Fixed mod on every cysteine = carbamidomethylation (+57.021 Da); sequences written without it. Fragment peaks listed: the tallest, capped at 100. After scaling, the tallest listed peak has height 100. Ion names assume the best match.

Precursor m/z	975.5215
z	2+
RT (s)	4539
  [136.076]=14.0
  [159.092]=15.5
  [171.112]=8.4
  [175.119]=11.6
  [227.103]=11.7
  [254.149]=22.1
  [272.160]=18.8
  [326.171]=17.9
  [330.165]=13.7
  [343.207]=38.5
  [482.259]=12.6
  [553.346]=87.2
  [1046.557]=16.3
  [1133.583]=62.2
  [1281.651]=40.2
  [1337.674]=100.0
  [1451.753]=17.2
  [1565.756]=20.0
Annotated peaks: y1 +R (175.119) | y3 +PA (343.207) | y5 +PL (553.346) | y9 (1046.557) | y10 +S (1133.583) | y12 +GF (1337.674) | y14 +DL (1565.756) | b2 +GI (171.112) | b3 +T (272.160) | b3-H2O (254.149) | b5-H2O (482.259) | int TLD (330.165)
Proposed peptide: GITLDLGFSCFSVPLPAR (confidence 0.90)
Modified residues: only the fixed ones
Monoisotopic mass: 1949.0081 Da
Precursor error: +10.4 ppm
Explained intensity: 78%
Cleavages seen: 9 of 17
From protein: Selenocysteine-specific elongation factor (EEFSEC, P57772)
Taxon: Homo sapiens
Neutral mass: 1949.028 Da
Stretches of unproven order: G1-I2, D5-L6, G7-F8, C10-V13, P14-L15, P16-A17

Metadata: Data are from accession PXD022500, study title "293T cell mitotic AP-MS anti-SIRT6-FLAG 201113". The sample originates from Homo sapiens. The study asks how SIRT6 and the anaphase-promoting complex (APC/C) regulate each other during mitosis. HEK293T cells stably expressing FLAG-tagged SIRT6 or an empty vector were arrested in mitosis with paclitaxel, and anti-FLAG immunoprecipitates were analysed by affinity purification mass spectrometry to find SIRT6 interaction partners. Recorded for this sample: strain: HEK293T; material: cells; treatment: paclitaxel (mitotic arrest); time: mitosis; medium: DMEM with 10% fetal bovine serum; extract: anti-FLAG immunoprecipitation, in-gel digest. Peptides were generated by digestion with trypsin. The mass spectrometer used was Q Exactive HF, with HCD as the fragmentation method.